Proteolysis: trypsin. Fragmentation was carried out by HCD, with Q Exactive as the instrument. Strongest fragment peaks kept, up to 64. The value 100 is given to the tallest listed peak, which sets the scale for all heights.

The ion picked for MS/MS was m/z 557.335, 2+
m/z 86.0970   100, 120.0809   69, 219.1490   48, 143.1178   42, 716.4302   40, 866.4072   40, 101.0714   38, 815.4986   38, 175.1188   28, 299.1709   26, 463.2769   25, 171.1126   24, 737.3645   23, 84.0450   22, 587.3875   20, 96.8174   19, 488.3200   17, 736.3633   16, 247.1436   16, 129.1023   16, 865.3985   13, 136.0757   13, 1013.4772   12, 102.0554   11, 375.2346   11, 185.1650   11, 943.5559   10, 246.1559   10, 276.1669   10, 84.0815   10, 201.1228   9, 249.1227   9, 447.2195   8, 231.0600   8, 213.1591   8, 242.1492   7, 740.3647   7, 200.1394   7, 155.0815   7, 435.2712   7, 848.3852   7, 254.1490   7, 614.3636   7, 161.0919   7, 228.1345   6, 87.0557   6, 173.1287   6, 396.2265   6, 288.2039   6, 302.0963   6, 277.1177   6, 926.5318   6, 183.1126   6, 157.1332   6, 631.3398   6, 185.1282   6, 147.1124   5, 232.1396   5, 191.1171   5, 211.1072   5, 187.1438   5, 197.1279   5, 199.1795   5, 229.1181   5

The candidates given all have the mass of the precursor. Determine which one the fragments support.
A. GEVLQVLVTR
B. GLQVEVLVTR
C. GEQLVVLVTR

Pick B, GLQVEVLVTR. Looking at matched b and y ions, we get 5 for A, 10 for B and 5 for C.

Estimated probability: 99%
Peak assignments: imm E-H2O = 84.0450; imm L/I = 86.0970; imm Q = 101.0714; imm E = 102.0554; a2 = 143.1178; b2 = 171.1126; VT-CO internal = 173.1287; y1 = 175.1188; VT-H2O internal = 183.1126; VL-CO internal = 185.1650; QV-CO internal = 200.1394; VT internal = 201.1228; VE-H2O internal = 211.1072; VL internal = 213.1591; QV internal = 228.1345; VE internal = 229.1181; LQ internal = 242.1492; y2 = 276.1669; b3 = 299.1709; y3 = 375.2346; y8-H2O²⁺ = 463.2769; y4 = 488.3200; y5 = 587.3875; y6 = 716.4302; y7 = 815.4986; y8-NH3 = 926.5318; y8 = 943.5559